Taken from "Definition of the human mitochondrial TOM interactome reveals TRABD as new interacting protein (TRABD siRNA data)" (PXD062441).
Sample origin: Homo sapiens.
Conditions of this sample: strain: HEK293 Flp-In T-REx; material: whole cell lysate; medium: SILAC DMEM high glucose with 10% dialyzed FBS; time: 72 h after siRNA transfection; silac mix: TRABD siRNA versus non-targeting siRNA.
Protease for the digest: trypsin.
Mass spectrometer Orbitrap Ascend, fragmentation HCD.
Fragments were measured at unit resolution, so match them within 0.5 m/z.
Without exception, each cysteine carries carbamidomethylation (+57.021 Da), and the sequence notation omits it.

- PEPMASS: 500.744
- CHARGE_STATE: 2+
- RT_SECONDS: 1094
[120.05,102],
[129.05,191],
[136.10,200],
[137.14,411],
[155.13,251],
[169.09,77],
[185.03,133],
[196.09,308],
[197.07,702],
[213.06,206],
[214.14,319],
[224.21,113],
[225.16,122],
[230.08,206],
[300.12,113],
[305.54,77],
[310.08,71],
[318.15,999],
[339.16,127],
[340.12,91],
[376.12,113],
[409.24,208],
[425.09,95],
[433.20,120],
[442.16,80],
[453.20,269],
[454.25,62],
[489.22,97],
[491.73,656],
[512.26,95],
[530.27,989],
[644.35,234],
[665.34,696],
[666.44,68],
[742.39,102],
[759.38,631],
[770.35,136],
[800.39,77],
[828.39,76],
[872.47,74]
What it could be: {"QIDNPDYK[+8.0142]": "almost certain, 99%"}
Modifications: a heavy SILAC label on K8
Molecular formula: C37[13C]6H65N9[15N]2O16
Theoretical neutral mass: 999.4753 Da
Share of listed intensity explained: 69%
Backbone bonds with an ion: 7 of 7
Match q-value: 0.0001
Source protein: Calreticulin (CALR, P27797)
Identified fragments:
m/z 155.13: y(1)+
m/z 318.15: y(2)+
m/z 433.20: y(3)+
m/z 530.27: y(4)+
m/z 644.35: y(5)+
m/z 759.38: y(6)+
m/z 872.47: y(7)+
m/z 137.14: y(1)-H2O+
m/z 300.12: y(2)-H2O+
m/z 512.26: y(4)-H2O+
m/z 742.39: y(6)-NH3+
m/z 224.21: b(2)-H2O+
m/z 225.16: b(2)-NH3+
m/z 339.16: b(3)-H2O+
m/z 453.20: b(4)-H2O+
m/z 665.34: b(6)-H2O+
m/z 828.39: b(7)-H2O+
m/z 214.14: a(2)+
m/z 491.73: precursor-H2O++
m/z 136.10: Imm-Y
m/z 666.44: b(6)-H2O+ iso1